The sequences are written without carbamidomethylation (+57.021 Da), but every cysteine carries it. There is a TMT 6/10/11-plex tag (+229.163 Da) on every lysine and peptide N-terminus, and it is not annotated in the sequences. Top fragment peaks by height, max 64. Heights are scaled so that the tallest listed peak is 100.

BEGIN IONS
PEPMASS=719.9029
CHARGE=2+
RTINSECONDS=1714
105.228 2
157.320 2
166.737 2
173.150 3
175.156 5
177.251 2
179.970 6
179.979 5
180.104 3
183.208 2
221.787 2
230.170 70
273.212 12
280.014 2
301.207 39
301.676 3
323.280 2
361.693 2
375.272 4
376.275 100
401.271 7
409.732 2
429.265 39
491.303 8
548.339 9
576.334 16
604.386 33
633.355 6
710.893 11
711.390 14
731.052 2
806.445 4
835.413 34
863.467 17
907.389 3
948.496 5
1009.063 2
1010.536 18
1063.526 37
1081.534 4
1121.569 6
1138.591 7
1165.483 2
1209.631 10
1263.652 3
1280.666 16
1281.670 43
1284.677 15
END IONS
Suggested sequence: AQFGSDLDK (0.99)
Formula: C58[13C]8H105N13[15N]2O20
Theoretical neutral mass: 1437.7869 Da
Precursor error: +3.0 ppm
Share of listed intensity explained: 77%
From protein: ATP synthase subunit alpha (atpA, A0A6P1ZNI9)
Residues: 396-404
Organism: Oceanidesulfovibrio marinus
Order taken from the database: S5-D6
Matched peaks:
230.170  whole tag
273.212  a1
301.207  b1
376.275  y1
401.271  a2
429.265  b2
491.303  y2
548.339  a3
576.334  b3
604.386  y3
633.355  b4
710.893  prec-H2O(2+)
711.390  prec-NH3(2+)
806.445  y5
835.413  b6
863.467  y6
948.496  b7
1010.536  y7
1063.526  b8
1121.569  y8-NH3
1138.591  y8

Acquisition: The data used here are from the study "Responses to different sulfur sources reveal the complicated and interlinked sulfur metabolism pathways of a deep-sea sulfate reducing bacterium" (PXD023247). organism=Oceanidesulfovibrio marinus. Experimental condition: run type: fraction series; strain: CS1; material: cells. The protein sample was treated with trypsin for digestion. Acquisition details: instrument Q Exactive Plus, fragmentation HCD.